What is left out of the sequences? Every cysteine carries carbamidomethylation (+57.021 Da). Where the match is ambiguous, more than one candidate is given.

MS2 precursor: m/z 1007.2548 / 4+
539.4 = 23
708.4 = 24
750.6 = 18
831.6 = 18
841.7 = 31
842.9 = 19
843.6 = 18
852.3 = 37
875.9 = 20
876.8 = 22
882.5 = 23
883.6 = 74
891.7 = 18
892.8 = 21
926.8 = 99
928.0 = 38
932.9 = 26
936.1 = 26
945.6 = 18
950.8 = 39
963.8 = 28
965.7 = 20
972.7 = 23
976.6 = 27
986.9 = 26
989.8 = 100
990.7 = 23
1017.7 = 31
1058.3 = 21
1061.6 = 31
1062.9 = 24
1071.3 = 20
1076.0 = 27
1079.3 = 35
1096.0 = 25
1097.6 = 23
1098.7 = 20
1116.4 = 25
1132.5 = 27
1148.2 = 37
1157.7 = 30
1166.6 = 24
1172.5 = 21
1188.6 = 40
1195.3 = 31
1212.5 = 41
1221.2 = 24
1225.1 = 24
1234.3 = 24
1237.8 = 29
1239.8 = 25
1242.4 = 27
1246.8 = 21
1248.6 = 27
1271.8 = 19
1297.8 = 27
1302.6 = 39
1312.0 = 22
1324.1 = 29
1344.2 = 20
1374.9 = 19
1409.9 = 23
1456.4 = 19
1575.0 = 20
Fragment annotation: no assignments
Leading candidate: no reliable match
Measured neutral mass: 4024.990 Da

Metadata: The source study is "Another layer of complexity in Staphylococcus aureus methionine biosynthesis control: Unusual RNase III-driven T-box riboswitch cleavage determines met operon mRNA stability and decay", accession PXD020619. The sample was taken from Staphylococcus aureus subsp. aureus str. Newman. Protease used: trypsin. The fragmentation method was CID. Fragment m/z values are accurate only to about 0.5.